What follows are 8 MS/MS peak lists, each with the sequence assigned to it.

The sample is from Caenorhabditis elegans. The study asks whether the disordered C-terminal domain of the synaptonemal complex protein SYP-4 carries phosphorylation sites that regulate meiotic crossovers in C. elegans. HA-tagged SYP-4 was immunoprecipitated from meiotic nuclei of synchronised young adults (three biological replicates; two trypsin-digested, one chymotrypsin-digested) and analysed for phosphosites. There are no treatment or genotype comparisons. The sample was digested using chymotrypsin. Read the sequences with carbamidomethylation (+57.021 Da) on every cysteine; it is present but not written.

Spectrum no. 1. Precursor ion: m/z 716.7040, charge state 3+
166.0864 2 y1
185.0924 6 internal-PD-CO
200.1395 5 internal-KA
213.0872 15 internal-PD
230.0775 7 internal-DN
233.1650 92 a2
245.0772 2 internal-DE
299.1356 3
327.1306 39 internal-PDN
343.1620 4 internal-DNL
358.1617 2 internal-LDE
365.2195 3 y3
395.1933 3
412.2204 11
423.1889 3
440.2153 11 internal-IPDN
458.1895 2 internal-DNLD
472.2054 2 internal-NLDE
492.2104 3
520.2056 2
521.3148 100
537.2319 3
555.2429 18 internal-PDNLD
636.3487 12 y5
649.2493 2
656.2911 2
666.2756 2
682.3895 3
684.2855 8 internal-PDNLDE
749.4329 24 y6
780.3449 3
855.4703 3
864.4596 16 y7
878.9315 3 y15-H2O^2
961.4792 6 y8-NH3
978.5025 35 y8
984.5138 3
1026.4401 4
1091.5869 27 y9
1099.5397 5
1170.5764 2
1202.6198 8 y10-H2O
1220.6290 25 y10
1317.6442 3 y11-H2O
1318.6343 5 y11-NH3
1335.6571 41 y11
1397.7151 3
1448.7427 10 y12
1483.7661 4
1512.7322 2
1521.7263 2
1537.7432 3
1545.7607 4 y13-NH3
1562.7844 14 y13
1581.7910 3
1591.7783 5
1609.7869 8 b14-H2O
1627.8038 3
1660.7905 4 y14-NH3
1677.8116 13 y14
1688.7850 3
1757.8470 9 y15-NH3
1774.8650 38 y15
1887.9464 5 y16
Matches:
1. IFIPDNLDELNDIDRKAF (99%)
Modifications: none; Bond coverage: 14 of 17

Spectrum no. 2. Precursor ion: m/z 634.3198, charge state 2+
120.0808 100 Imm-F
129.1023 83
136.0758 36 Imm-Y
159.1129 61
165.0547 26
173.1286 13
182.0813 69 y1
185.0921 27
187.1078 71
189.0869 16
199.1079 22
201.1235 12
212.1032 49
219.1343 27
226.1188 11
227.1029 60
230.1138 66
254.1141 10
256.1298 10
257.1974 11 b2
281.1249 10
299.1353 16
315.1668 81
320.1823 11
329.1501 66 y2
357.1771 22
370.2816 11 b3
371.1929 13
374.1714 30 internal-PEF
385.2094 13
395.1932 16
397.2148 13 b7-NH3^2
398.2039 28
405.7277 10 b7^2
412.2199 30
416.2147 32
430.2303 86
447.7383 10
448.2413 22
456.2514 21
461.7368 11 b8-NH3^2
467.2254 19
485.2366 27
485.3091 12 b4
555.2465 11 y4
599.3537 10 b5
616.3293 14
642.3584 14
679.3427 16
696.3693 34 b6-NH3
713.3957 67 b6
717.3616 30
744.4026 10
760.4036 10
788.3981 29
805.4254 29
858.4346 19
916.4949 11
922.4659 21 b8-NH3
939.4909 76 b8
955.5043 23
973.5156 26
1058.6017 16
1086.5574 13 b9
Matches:
1. KKIDNNPEFY (99%)
Modifications: none; Bond coverage: 8 of 9

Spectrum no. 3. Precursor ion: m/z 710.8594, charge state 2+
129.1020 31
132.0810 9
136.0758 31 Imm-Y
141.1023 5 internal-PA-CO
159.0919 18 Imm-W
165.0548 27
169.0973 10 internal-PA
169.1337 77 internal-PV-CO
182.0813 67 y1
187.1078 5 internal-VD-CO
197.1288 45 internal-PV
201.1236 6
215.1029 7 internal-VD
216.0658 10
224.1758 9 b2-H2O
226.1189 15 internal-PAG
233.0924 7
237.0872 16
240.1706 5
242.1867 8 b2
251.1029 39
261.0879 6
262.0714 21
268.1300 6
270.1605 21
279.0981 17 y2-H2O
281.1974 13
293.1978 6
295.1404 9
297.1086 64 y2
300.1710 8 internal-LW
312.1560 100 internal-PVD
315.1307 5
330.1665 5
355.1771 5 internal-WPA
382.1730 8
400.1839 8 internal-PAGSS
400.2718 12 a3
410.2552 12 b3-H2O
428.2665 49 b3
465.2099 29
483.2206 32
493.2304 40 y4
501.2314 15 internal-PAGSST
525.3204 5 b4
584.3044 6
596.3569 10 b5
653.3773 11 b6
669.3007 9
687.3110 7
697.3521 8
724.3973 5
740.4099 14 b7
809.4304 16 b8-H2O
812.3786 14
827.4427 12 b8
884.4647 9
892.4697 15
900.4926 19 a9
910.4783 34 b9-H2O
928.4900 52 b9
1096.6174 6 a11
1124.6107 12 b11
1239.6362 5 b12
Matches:
1. KLWPAGSSTPVDY (99%)
Modifications: none; Bond coverage: 10 of 12

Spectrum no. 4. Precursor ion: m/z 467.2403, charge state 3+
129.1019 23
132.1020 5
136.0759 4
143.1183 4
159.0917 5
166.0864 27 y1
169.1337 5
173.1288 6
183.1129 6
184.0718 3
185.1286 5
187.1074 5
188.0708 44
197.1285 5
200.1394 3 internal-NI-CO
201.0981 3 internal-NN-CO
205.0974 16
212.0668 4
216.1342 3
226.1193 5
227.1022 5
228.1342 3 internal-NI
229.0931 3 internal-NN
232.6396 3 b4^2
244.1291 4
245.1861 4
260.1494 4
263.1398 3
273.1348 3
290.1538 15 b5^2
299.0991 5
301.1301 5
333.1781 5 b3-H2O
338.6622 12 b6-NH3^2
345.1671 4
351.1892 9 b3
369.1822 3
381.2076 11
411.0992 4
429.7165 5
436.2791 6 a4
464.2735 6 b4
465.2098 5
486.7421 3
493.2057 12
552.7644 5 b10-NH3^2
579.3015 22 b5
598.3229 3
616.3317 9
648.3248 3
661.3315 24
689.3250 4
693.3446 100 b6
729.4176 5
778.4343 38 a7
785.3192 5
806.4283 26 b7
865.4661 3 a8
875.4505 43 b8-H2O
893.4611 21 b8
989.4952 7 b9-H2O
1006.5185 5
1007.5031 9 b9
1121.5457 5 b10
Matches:
1. RGHLDNISNNLF (99%)
Modifications: none; Bond coverage: 9 of 11

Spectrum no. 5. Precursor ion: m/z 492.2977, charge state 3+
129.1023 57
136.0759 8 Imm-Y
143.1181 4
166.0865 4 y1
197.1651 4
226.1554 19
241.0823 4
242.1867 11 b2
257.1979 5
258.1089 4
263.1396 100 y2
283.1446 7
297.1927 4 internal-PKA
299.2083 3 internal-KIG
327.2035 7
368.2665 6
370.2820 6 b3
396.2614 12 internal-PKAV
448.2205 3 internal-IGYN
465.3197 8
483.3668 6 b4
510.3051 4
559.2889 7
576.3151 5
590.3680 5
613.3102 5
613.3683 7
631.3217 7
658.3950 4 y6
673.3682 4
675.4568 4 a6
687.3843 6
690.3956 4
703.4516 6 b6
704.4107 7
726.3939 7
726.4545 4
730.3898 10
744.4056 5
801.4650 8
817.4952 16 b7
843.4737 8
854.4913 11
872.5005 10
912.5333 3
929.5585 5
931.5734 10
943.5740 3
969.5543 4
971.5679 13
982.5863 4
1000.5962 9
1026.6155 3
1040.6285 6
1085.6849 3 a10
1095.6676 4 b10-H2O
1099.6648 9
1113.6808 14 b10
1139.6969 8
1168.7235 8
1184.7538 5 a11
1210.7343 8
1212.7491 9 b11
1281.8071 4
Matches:
1. IKKIGYNPKAVPF (99%)
Modifications: none; Bond coverage: 8 of 12

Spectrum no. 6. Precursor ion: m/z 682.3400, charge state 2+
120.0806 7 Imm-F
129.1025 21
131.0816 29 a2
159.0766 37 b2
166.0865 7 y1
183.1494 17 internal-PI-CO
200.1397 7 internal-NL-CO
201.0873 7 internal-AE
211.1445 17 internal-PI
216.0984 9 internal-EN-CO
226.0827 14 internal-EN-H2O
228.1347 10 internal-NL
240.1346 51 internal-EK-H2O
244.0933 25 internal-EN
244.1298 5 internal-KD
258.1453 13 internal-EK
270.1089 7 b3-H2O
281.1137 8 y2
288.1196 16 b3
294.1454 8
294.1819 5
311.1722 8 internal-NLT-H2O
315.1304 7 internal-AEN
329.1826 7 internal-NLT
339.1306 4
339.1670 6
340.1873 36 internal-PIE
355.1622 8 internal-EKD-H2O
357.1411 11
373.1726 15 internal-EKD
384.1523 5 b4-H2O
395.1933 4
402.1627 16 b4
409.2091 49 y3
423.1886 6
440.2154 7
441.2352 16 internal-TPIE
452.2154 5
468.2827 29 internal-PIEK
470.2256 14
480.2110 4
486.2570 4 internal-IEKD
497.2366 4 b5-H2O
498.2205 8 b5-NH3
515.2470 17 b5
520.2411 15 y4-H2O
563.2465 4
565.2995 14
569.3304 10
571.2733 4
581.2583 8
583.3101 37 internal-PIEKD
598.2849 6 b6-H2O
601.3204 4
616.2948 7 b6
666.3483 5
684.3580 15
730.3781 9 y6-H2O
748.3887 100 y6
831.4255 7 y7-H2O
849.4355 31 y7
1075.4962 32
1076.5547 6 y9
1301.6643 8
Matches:
1. SAENLTPIEKDF (99%)
Modifications: none; Bond coverage: 8 of 11

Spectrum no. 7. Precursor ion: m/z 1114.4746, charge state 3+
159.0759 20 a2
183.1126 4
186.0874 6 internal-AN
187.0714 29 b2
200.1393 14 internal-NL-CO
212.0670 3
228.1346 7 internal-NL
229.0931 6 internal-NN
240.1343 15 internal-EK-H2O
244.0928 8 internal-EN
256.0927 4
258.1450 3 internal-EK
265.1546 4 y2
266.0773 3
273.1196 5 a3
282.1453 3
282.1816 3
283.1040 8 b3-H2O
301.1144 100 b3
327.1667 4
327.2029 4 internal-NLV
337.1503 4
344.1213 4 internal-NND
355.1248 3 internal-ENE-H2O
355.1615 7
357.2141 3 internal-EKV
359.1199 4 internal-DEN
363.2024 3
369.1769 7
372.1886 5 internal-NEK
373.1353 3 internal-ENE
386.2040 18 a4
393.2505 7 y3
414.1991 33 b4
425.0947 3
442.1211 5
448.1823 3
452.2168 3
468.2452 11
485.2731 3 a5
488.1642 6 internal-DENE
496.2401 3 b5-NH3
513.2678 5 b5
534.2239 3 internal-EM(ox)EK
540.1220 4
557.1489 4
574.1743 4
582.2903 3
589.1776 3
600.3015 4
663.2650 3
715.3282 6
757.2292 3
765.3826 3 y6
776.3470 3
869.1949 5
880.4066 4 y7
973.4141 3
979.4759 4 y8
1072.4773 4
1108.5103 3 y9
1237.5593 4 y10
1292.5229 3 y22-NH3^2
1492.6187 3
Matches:
1. DANLVNNDDDEAGDIEM(ox)EKEEVDENEKVF (90%)
Modifications: oxidation on M17; Bond coverage: 11 of 28

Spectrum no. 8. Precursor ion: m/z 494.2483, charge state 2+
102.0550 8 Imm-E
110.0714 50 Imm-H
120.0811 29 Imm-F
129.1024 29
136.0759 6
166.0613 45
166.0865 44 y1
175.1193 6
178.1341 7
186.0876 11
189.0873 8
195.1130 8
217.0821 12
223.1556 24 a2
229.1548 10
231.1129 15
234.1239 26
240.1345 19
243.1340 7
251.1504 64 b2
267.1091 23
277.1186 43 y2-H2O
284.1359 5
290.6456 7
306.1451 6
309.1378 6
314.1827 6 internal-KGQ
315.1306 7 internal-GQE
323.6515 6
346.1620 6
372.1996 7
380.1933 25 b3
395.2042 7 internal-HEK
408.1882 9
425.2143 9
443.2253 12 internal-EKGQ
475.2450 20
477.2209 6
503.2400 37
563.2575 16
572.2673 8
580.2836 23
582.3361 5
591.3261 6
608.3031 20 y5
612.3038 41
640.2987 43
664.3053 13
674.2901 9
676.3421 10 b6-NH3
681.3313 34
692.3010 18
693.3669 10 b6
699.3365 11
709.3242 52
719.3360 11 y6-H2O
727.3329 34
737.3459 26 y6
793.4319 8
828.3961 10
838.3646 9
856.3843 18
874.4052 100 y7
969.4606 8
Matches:
1. IHEKGQEF (99%)
Modifications: none; Bond coverage: 5 of 7